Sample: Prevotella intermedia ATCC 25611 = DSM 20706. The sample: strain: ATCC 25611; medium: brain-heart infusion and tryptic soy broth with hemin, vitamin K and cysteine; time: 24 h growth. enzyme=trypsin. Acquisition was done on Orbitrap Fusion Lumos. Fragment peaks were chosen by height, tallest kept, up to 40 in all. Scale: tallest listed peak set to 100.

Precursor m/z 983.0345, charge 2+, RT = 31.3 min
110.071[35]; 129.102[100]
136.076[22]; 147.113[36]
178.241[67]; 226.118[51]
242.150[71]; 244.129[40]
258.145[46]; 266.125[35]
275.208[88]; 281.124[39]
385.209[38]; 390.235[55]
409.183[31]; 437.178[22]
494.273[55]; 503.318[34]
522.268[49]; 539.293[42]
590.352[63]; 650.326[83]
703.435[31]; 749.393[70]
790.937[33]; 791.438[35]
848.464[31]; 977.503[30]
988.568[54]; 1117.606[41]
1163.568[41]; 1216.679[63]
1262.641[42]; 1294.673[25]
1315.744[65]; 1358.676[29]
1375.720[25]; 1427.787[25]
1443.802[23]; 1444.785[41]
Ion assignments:
y1+ 147.113
y2+ 275.208
y3+ 390.235
y4+ 503.318
y5+ 590.352
y6+ 703.435
y9+ 988.568
y10+ 1117.606
y11+ 1216.679
y12+ 1315.744
y13+ 1443.802
y14++ 790.937
b2+ 242.150
b3+ 385.209
b4+ 522.268
b5+ 650.326
b6+ 749.393
b7+ 848.464
b8+ 977.503
b10+ 1163.568
b11+ 1262.641
b12+ 1375.720
y1-H2O+ 129.102
a4+ 494.273
internal DK 244.129
internal HQ 266.125
internal E[+14.0157]H 281.124
internal QE[+14.0157]H 409.183
immonium H 110.071
y14++ M+1 791.438
Peptide candidates:
1. IQE[+14.0157]HQVVEGEVISIDKK | 0.90
Molecular formula: C86H145N23O29; Precursor error: -1.7 ppm; Share of listed intensity explained: 79%; Neutral mass: 1964.054 Da